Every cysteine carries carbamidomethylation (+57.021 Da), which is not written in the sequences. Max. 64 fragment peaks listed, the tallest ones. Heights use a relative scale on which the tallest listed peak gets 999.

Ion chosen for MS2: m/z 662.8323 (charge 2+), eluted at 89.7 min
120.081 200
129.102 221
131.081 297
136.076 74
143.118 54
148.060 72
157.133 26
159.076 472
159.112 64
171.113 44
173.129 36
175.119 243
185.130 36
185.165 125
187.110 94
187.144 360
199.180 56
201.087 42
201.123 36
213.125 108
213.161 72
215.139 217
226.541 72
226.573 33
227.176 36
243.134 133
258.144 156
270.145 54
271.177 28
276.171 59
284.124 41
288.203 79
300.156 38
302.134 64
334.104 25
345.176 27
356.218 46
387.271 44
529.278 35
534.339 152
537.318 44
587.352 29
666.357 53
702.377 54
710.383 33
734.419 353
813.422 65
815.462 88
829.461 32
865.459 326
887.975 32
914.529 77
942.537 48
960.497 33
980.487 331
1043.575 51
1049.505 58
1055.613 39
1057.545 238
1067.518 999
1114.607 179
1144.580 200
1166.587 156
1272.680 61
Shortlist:
1. SAVSDMAEFVLR (confidence 99%)
Modified residues: none
Formula: C57H93N15O19S
Calculated monoisotopic mass: 1323.6493 Da
Precursor mass error: +0.6 ppm
Matched intensity: 59%
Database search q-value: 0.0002
Protein's organism: Fervidobacterium pennivorans
Residues whose order the peaks leave open: S1-A2, A7-E8
Annotated peaks: 120.081 -> Imm-F, 131.081 -> a2, 143.118 -> int AV-CO, 159.076 -> b2, 159.112 -> int VS-CO, 171.113 -> int AV, 175.119 -> y1, 185.165 -> int VL-CO, 187.110 -> int VS, 201.087 -> int AE, 213.161 -> int VL, 258.144 -> b3, 271.177 -> y2-NH3, 284.124 -> int VSD-H2O, 288.203 -> y2, 302.134 -> int VSD, 334.104 -> int SDM, 345.176 -> b4, 387.271 -> y3, 534.339 -> y4, 734.419 -> y6, 865.459 -> y7, 980.487 -> y8, 1049.505 -> y9-H2O, 1067.518 -> y9, 1166.587 -> y10
Probable co-eluting peptide: TLLEIFKSPFFEAYKR, 3+, precursor 663.70. Ions: 215.139 -> b2, 537.318 -> y4, 666.357 -> y5, 813.422 -> y6, 960.497 -> y7, 1057.545 -> y8, 1144.580 -> y9, 1272.680 -> y10

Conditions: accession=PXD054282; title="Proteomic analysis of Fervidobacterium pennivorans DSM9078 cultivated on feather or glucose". The sample was sourced from Fervidobacterium pennivorans DSM 9078. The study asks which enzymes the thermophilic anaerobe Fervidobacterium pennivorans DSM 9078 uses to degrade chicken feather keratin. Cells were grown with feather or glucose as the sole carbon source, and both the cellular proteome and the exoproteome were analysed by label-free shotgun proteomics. The sample: strain: DSM 9078; genome: CP003260. Digest: trypsin. Instrument used: Orbitrap Exploris 480.